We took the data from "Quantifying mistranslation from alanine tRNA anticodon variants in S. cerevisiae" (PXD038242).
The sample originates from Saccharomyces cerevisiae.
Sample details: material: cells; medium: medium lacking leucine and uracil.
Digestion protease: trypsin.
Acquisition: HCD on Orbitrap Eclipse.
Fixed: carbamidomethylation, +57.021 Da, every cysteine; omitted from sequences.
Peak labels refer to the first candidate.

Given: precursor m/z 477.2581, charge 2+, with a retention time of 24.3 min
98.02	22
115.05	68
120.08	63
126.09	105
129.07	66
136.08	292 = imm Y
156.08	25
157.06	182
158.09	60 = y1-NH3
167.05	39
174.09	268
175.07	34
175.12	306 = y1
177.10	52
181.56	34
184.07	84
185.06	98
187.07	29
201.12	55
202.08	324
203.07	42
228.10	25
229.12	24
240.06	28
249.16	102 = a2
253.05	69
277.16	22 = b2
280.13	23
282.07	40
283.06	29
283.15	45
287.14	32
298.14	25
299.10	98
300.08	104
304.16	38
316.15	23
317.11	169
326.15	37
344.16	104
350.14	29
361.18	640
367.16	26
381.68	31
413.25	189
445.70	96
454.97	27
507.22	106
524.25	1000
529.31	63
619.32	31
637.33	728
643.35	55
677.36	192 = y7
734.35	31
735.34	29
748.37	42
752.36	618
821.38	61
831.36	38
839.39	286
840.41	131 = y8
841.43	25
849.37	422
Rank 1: IYGTGLSSR
Confidence: highly likely, 90%
Other candidates: none found
Chemical formula: C41H68N12O14 | Bonds covered: 3 of 8 | Source protein: Vacuolar cation-transporting ATPase YPK9 (YPK9, Q12697) | Species: Saccharomyces cerevisiae | Precursor neutral mass: 952.502 Da | Order not shown by the fragments: G3-S8